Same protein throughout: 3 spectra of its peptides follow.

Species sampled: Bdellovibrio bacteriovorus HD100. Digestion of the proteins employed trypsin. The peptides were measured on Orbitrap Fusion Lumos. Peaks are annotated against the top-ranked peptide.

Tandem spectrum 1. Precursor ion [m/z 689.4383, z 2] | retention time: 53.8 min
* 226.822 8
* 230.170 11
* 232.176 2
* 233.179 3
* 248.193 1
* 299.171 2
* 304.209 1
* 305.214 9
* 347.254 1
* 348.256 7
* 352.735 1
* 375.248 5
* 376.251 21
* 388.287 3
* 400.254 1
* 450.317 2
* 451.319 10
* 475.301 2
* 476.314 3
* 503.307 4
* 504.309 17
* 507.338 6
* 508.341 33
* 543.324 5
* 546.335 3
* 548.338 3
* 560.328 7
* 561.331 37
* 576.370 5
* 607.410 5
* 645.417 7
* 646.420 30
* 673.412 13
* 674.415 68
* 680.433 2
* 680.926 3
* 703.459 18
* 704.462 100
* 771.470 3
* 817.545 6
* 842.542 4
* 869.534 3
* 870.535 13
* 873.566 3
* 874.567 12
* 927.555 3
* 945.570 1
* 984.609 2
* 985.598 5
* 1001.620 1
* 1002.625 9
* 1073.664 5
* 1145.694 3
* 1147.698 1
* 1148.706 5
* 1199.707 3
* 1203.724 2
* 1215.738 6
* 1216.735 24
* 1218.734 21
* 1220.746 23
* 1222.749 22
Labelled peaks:
451.319	y1
508.341	y2
607.410	y3
704.462	y4
352.735	y4++
817.545	y5
874.567	y6
1002.625	y7
376.251	b1
504.309	b2
561.331	b3
674.415	b4
771.470	b5
870.535	b6
927.555	b7
985.598	y7-NH3
543.324	b3-H2O
348.256	a1
476.314	a2
646.420	a4
842.542	a6
680.433	prec-H2O++
680.926	prec-NH3++
299.171	internal-QGL
305.214	intact tag
Proposed peptide: (tmtpro)-AQGLPVGK(tmtpro), probability 0.99

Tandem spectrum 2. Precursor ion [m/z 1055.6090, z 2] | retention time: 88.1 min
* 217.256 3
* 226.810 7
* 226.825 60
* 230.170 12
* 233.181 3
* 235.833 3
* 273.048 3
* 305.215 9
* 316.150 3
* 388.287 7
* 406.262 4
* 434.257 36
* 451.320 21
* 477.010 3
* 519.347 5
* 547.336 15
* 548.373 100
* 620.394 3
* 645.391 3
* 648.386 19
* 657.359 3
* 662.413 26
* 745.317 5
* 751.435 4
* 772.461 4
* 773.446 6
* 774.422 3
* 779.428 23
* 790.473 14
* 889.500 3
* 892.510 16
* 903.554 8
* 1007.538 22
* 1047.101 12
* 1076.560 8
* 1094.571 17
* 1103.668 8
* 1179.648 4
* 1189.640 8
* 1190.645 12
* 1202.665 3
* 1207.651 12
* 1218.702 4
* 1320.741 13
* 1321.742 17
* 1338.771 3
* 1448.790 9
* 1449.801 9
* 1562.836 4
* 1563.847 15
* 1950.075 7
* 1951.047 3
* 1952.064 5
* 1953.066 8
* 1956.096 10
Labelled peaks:
451.320	y1
548.373	y2
662.413	y3
790.473	y4
903.554	y5
1103.668	y7
1218.702	y8
1563.847	y11
434.257	b1
547.336	b2
648.386	b3
779.428	b4
892.510	b5
1007.538	b6
1094.571	b7
1207.651	b8
1320.741	b9
1448.790	b10
1562.836	b11
645.391	y3-NH3
772.461	y4-H2O
773.446	y4-NH3
1076.560	b7-H2O
1189.640	b8-H2O
406.262	a1
519.347	a2
620.394	a3
751.435	a4
1047.101	prec-NH3++
316.150	internal-LDS
305.215	intact tag
1321.742	b9 iso1
1449.801	b10 iso1
Proposed peptide: (tmtpro)-EITMLDSLLQNPK(tmtpro), probability 0.99

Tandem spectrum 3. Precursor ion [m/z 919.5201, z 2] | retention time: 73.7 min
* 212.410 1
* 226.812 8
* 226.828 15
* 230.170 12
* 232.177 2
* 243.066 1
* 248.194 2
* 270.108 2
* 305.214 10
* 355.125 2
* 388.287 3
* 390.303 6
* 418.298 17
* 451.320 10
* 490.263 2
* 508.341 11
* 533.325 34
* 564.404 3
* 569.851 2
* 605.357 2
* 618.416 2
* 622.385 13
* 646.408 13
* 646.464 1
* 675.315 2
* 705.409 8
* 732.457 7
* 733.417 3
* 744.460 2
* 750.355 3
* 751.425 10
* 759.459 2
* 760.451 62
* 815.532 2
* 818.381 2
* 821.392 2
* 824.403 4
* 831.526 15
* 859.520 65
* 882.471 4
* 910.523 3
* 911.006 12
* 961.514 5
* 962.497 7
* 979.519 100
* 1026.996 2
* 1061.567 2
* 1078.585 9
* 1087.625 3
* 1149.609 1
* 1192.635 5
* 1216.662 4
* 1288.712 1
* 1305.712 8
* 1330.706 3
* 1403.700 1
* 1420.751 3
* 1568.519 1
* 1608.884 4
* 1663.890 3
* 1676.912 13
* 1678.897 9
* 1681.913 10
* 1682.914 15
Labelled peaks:
451.320	y1
508.341	y2
622.385	y3
751.425	y4
882.471	y5
979.519	y6
490.263	y6++
1078.585	y7
1192.635	y8
1305.712	y9
1420.751	y10
418.298	b1
533.325	b2
646.408	b3
760.451	b4
859.520	b5
1087.625	b7
1216.662	b8
1330.706	b9
605.357	y3-NH3
733.417	y4-H2O
961.514	y6-H2O
962.497	y6-NH3
1061.567	y7-NH3
1403.700	y10-NH3
390.303	a1
618.416	a3
732.457	a4
831.526	a5
910.523	prec-H2O++
911.006	prec-NH3++
305.214	intact tag
Proposed peptide: (tmtpro)-LDLNVPMENGK(tmtpro), probability 0.99

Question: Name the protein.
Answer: Phosphoglycerate kinase (pgk, P62410).

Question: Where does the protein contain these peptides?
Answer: LDLNVPMENGK (25-35), EITMLDSLLQNPK (180-192), AQGLPVGK (234-241).

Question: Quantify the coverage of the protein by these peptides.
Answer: Of the 401 residues in the protein, the peptides cover 32, or 8%.